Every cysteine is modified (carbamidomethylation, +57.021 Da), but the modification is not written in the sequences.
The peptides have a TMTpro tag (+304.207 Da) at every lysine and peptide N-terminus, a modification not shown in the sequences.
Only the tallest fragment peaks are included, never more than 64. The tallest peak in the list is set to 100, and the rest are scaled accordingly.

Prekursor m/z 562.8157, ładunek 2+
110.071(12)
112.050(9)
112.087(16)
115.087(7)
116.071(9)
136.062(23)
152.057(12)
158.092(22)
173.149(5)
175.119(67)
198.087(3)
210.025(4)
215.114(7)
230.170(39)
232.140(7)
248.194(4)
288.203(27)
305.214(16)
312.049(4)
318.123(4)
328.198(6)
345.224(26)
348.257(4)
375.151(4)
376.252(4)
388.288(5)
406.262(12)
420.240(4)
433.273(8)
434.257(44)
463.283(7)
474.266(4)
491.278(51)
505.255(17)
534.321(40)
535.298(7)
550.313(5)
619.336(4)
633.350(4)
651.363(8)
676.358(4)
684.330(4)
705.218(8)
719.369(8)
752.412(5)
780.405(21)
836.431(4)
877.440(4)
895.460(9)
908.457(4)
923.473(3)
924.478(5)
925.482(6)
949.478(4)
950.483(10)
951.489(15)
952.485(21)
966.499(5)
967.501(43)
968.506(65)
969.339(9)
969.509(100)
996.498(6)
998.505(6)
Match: TGSTEIGR
Reliability: secure, 99%
Runners-up: none found
Precursor error: +0.9 ppm
Matched intensity: 26%
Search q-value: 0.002
Source protein: Aldehyde dehydrogenase, mitochondrial (ALDH2, P05091)
Organism: Homo sapiens
Precursor neutral mass: 1123.617 Da
Order not fixed by the main ion series: none
Assigned peaks: 175.119 -> y1; 345.224 -> y3; 158.092 -> y1-NH3; 780.405 -> b5; 112.087 -> immonium R-NH3; 305.214 -> cleaved tag; 406.262 -> b1; 719.369 -> y7; 651.363 -> b4; 463.283 -> b2; 232.140 -> y2; 215.114 -> y2-NH3; 328.198 -> y3-NH3; 752.412 -> a5; 550.313 -> b3; 633.350 -> b4-H2O; 474.266 -> y4; 375.151 -> GSTE internal

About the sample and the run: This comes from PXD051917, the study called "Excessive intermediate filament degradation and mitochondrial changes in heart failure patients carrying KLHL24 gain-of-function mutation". The specimen is from Homo sapiens. Digest: trypsin. The spectra come from Orbitrap Exploris 480, and fragmentation was by HCD.